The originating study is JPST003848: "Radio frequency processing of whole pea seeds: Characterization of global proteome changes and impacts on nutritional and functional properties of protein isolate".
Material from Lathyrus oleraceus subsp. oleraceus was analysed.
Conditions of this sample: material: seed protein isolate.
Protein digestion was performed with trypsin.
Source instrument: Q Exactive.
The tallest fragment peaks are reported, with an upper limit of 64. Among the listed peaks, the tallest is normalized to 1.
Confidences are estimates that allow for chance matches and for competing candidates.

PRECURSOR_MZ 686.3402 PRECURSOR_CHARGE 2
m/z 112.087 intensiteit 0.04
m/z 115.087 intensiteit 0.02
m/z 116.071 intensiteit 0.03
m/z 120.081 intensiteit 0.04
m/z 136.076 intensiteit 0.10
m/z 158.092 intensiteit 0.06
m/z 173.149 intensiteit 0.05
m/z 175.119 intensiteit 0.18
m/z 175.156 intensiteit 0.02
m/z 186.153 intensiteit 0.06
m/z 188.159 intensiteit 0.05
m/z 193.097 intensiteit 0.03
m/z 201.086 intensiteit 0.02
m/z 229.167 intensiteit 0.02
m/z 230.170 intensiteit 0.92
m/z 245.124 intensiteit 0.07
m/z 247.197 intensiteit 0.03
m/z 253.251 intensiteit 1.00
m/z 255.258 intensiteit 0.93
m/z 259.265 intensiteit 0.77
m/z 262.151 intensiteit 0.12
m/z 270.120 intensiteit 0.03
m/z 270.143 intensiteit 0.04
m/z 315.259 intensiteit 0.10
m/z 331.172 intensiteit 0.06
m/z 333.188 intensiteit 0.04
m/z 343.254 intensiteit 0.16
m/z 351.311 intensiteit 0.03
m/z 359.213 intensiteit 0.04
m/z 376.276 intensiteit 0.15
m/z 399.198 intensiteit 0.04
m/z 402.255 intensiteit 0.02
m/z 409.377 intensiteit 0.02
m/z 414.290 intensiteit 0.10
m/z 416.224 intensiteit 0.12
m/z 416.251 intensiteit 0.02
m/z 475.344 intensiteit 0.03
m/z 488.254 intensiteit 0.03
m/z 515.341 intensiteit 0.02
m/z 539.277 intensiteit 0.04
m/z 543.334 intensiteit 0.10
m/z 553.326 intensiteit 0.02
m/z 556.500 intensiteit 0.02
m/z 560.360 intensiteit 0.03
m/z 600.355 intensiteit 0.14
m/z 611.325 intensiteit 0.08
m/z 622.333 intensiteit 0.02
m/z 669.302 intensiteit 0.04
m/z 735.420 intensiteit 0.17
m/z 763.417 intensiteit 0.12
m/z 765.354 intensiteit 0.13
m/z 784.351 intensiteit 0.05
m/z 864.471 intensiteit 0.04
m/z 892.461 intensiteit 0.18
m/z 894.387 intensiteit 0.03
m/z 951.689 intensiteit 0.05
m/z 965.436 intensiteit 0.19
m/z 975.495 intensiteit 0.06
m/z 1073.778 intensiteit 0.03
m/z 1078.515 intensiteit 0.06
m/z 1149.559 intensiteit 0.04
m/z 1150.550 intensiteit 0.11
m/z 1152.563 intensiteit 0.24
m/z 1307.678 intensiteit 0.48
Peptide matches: {"[TMT6plex]-IAEGYEM[Oxidation]ASR": "very strong"}
Elemental formula: C55[13C]4H95N14[15N]O20S | Mass error: -3.2 ppm | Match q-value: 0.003 | Source protein: T-complex protein 1 subunit epsilon (KIW84_052782, A0A9D4WQZ2) | Location: 129-138 | Order not fixed by the main ion series: none
Fragment matches: 175.119 is y1, 262.151 is y2, 333.188 is y3, 343.254 is b1, 414.290 is b2, 543.334 is b3, 600.355 is b4, 763.417 is b5, 892.461 is b6, 158.092 is y1-NH3, 245.124 is y2-NH3, 416.224 is y4-CH4SO, 765.354 is y7-CH4SO, 965.436 is y9-CH4SO, 975.495 is b7-CH4SO, 315.259 is a1, 515.341 is a3, 735.420 is a5, 864.471 is a6, 112.087 is imm R-NH3, 136.076 is imm Y, 230.170 is intact tag